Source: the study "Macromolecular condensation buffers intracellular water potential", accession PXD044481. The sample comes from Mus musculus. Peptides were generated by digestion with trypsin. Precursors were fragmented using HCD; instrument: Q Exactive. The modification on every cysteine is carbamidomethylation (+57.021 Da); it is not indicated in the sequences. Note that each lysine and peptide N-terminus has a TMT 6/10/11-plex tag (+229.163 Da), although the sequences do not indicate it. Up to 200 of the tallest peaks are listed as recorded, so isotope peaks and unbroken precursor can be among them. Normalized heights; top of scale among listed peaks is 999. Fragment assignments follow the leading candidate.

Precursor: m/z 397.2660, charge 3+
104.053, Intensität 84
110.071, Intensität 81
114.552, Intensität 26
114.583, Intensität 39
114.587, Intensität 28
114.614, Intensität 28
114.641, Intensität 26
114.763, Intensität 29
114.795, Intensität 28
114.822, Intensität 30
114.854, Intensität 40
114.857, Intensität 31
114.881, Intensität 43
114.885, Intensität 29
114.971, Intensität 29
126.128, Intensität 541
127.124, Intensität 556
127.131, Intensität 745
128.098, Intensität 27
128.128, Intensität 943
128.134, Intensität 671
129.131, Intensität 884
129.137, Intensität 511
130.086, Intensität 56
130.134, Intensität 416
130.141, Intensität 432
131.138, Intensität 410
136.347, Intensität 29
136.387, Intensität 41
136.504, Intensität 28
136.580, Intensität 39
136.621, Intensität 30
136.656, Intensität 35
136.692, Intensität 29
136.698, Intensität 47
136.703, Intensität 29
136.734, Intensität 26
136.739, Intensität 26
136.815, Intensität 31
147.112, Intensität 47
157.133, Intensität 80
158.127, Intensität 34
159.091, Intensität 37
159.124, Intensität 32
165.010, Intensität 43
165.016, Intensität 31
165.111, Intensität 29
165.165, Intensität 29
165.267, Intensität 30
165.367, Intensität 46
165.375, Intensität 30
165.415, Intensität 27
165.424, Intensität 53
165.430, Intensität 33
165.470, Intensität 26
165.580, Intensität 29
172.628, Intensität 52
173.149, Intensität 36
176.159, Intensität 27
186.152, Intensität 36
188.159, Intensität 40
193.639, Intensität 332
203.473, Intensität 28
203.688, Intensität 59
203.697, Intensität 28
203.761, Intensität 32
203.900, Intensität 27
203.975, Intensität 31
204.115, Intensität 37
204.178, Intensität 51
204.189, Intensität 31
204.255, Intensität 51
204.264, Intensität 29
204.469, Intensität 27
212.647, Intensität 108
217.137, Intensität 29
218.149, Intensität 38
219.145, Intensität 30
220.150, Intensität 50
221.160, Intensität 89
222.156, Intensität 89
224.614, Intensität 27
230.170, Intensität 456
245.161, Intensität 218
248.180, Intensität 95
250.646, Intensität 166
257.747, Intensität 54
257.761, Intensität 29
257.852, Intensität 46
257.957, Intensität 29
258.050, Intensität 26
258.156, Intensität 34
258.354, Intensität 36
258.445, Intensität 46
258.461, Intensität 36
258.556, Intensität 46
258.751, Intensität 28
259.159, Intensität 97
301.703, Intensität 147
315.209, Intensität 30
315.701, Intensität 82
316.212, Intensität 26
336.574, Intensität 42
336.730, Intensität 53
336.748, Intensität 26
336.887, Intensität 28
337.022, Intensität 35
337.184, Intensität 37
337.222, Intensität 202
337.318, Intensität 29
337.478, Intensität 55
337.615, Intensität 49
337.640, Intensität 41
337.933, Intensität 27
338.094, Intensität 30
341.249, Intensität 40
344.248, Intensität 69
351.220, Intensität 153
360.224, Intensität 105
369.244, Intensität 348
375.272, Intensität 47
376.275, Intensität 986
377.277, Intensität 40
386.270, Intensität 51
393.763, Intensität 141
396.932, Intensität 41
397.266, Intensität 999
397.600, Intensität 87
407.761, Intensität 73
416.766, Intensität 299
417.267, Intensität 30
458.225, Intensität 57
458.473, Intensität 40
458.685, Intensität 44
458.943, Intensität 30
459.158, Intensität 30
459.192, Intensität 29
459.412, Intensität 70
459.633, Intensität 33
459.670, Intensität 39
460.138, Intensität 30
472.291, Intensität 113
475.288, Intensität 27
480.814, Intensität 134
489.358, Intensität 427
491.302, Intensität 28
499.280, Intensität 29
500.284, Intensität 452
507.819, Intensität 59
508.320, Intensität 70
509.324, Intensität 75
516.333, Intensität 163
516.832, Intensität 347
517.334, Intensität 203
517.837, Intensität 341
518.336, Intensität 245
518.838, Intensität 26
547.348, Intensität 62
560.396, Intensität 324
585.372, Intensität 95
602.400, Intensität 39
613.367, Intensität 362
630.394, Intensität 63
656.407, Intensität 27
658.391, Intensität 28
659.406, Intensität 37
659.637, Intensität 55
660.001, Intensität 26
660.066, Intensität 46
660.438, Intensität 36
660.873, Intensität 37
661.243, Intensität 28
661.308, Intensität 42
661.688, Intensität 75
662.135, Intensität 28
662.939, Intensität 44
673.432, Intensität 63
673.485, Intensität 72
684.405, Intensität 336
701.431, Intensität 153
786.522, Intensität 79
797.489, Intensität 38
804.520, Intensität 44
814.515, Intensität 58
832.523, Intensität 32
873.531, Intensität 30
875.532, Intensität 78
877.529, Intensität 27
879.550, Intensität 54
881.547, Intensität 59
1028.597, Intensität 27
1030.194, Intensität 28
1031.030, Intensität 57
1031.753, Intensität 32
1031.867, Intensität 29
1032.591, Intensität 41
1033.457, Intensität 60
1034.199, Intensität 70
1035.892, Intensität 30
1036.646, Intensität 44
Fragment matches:
reporter	126.128
reporter	127.124
reporter	127.131
reporter	128.128
reporter	128.134
reporter	129.131
reporter	129.137
reporter	130.134
reporter	130.141
reporter	131.138
intact tag	230.170
y_1	376.275
y_1 M+1	377.277
precursor+++	397.266
precursor+++ M+1	397.600
y_2	489.358
y_3	560.396
b_4	630.394
y_4	673.485
b_5	701.431
a_6	786.522
b_6	814.515
Peptide call: STVLALK [likely]; alternatively SLISALK [long shot]
Precursor neutral mass: 1188.776 Da